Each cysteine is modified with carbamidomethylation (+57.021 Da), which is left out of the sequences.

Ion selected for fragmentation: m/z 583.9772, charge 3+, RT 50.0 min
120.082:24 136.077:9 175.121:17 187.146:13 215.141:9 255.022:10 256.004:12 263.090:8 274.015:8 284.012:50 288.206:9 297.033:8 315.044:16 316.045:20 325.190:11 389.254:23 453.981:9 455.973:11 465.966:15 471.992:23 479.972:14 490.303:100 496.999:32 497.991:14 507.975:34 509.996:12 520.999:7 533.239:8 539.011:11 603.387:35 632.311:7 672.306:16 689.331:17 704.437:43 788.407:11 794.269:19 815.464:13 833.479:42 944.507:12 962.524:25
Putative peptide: VGPASYNVEETLTTLR
Assignment confidence: 99%
Other possibilities: nothing close
Mods: none; Formula: C76H124N20O27; Calculated mass: 1748.8945 Da; Mass error: +8.7 ppm; Intensity explained: 54%; Cleavages seen: 10 of 15; Source protein: Kinesin-like protein KIF3B (KIF3B, O15066); Protein positions: 317-332; Organism: Homo sapiens; Neutral mass: 1748.910 Da
Ions assigned: imm Y (136.08), y1 (175.12), TL-CO internal (187.15), TL internal (215.14), y2 (288.21), b4 (325.19), y3 (389.25), y4 (490.30), PASYN internal (533.24), y5 (603.39), PASYNV internal (632.31), b7-NH3 (672.31), b7 (689.33), y6 (704.44), b8 (788.41), y7-H2O (815.46), y7 (833.48), y8-H2O (944.51), y8 (962.52)

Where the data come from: The sample material stems from Homo sapiens. MS2 fragmentation method: HCD.